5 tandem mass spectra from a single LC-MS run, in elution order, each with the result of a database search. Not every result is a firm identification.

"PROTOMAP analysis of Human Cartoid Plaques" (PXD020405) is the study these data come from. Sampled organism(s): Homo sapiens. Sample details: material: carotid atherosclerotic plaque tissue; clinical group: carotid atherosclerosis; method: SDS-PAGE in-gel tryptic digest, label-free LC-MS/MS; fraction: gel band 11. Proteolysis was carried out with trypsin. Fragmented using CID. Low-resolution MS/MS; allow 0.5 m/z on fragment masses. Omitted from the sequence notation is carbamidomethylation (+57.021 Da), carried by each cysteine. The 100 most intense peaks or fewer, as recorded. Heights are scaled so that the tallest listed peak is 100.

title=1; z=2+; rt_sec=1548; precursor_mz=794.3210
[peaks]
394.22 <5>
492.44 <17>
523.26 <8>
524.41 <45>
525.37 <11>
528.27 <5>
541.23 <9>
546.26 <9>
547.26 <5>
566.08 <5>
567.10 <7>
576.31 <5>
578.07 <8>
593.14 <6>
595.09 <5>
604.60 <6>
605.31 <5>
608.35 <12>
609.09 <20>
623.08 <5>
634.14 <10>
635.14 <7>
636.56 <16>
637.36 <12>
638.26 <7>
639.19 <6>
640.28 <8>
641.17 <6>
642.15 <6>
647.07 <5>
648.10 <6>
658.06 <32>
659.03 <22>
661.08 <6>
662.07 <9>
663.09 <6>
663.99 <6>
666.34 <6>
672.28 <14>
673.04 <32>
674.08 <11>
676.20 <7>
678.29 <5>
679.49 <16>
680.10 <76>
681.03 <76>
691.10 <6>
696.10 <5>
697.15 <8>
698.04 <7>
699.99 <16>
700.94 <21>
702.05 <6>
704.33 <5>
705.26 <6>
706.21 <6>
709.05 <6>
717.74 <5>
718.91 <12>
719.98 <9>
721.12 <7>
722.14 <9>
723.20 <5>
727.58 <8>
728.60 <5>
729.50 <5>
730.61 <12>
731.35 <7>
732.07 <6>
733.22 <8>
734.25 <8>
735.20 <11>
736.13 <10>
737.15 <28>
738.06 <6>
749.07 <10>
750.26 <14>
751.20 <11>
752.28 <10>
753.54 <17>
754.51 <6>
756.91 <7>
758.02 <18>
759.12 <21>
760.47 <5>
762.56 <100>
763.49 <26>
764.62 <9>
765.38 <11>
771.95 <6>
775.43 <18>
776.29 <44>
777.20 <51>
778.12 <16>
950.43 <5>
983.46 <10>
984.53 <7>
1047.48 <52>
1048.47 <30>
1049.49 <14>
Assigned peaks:
y8	1047.48
y8^2+	524.41
y8 isotope	1048.47
y12^2+	672.28
y10^2+	608.35
b8	735.20
b6	541.23
y4	546.26
b6-18	523.26
y7	950.43
y4-18	528.27
Rank 1: DEAGPAPPCM(+15.99)M(+15.99)HSR - 90%
Monoisotopic mass: 1586.6276 Da | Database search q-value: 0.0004

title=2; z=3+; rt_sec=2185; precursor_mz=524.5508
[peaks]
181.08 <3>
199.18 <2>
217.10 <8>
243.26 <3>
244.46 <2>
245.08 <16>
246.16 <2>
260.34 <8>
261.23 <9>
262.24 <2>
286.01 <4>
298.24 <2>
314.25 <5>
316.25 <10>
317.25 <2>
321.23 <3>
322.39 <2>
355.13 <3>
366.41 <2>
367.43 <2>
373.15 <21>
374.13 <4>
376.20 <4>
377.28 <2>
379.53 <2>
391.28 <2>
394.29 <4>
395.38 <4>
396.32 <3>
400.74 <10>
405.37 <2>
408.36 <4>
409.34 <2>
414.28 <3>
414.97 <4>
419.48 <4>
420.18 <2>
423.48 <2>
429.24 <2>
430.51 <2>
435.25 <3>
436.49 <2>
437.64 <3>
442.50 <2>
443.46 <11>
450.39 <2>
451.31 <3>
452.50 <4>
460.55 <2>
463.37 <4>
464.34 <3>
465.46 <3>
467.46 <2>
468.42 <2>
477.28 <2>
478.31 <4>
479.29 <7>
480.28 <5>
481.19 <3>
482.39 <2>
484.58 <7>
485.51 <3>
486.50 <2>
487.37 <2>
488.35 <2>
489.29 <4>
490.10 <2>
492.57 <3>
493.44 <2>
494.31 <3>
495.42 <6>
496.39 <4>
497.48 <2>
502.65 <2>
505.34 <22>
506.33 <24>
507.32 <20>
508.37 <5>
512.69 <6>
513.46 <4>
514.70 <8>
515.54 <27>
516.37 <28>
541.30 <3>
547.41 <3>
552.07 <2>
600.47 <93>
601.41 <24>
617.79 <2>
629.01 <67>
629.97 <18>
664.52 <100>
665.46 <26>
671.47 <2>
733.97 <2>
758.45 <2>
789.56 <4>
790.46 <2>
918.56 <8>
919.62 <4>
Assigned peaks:
y12^2+	664.52
y10^2+	600.47
y11^2+	629.01
y8^2+	516.37
b4	373.15
b2	245.08
y12^3+	443.46
y10^3+	400.74
b3	316.25
a2	217.10
b4 isotope	374.13
b6	541.30
Rank 1: DEAGPAPPCM(+15.99)MHSR - 55%; DEAGPAPPCMM(+15.99)HSR - 45%
Too few site-determining ions to place the modification firmly.

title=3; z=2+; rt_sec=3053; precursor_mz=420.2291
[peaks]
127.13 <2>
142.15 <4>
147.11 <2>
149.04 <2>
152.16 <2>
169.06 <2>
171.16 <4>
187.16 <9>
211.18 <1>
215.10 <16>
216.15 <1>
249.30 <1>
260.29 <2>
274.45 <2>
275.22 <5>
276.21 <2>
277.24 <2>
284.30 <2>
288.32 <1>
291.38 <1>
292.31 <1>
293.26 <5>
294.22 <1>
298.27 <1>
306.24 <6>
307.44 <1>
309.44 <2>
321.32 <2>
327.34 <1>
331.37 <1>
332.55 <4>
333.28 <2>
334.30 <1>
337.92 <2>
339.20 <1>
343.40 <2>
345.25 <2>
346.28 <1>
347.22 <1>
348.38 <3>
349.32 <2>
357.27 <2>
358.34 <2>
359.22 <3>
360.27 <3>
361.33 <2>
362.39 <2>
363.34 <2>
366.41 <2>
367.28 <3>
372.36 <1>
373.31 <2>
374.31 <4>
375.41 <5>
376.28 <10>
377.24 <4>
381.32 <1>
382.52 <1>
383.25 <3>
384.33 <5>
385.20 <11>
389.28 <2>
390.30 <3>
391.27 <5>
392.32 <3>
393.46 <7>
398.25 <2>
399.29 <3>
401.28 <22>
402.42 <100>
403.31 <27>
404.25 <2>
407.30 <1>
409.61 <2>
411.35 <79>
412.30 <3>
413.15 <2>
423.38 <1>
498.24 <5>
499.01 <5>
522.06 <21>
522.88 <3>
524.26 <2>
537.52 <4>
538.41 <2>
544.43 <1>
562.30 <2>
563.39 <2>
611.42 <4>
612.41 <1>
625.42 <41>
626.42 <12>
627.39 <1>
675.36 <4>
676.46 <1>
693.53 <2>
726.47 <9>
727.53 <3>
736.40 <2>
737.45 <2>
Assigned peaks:
p-18^2+	411.35
y5	625.42
b2	215.10
y5 isotope	626.42
y6	726.47
a2	187.16
b6-18	675.36
y6 isotope	727.53
b4-18	399.29
y2	260.29
b5-18	562.30
b6-18 isotope	676.46
Rank 1: LTSDYLK - 85%; none of these - 15%
Monoisotopic mass: 838.4436 Da

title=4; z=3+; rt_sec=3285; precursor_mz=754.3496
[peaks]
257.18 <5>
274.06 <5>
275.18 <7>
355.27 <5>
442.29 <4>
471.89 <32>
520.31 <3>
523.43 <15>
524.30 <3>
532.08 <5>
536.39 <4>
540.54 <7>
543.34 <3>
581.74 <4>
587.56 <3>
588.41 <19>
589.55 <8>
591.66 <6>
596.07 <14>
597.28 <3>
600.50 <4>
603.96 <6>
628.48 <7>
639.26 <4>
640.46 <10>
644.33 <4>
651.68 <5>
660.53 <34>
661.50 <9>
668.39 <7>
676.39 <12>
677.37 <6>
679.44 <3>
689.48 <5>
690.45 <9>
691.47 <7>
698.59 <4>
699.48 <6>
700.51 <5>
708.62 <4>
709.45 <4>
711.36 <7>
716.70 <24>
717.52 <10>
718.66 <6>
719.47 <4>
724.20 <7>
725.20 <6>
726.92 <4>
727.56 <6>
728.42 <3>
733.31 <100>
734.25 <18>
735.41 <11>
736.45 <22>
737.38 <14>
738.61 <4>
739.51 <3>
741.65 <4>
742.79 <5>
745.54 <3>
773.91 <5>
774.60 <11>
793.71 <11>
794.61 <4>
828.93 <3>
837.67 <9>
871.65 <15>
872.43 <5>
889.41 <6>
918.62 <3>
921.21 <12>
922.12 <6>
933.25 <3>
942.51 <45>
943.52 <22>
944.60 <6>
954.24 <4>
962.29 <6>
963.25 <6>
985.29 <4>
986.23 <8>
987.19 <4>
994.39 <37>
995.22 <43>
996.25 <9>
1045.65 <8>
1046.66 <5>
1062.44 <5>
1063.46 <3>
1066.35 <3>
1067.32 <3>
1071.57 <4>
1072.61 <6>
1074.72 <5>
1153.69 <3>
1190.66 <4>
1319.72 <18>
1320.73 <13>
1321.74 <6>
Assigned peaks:
y8	942.51
y16^2+ or b16^2+	994.39
b10^2+	660.53
y8^2+	471.89
y8 isotope	943.52
y5	588.41
b10	1319.72
y14^2+	871.65
b9^2+	596.07
b10 isotope	1320.73
b5	676.39
y15^2+	921.21
y13^2+	793.71
b13^2+	837.67
y5 isotope	589.55
y2	275.18
b5 isotope	677.37
b8	1062.44
y17^2+	1074.72
y9	1071.57
b9	1190.66
y10^2+	600.50
y9^2+	536.39
b4	520.31
b8 isotope	1063.46
Rank 1: LCM(+15.99)VRPCEQEPEQPTDKK - 99%
Monoisotopic mass: 2260.0286 Da | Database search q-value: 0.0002

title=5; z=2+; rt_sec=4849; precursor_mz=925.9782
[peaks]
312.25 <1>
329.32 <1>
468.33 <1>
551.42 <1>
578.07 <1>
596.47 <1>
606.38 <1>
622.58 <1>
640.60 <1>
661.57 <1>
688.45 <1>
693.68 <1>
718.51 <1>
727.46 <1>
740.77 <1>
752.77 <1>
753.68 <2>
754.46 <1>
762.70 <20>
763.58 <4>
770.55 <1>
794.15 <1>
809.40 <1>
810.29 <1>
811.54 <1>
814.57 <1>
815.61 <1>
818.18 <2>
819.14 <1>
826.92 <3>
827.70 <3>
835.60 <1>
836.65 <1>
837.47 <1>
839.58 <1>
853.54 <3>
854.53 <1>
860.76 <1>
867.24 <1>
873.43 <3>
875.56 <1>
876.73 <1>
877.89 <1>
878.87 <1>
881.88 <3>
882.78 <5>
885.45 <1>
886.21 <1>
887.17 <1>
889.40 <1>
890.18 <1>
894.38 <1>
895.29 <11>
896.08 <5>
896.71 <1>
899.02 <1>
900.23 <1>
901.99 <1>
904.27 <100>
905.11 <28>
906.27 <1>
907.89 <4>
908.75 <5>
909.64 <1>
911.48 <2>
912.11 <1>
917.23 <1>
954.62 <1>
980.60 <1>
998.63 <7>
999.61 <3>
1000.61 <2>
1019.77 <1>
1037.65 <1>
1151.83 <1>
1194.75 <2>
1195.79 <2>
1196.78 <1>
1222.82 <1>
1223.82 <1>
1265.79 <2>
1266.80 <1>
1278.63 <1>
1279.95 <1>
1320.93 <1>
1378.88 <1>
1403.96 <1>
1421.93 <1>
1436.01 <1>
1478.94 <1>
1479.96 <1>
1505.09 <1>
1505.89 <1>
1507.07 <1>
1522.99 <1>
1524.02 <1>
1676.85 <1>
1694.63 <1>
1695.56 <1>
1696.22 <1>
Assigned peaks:
y15^2+	762.70
y9	998.63
y9 isotope	999.61
b9	853.54
y16^2+	826.92
b9 isotope	854.53
Rank 1: TPEAGLAGRPSPWTTPGR - 90%
Monoisotopic mass: 1849.9435 Da | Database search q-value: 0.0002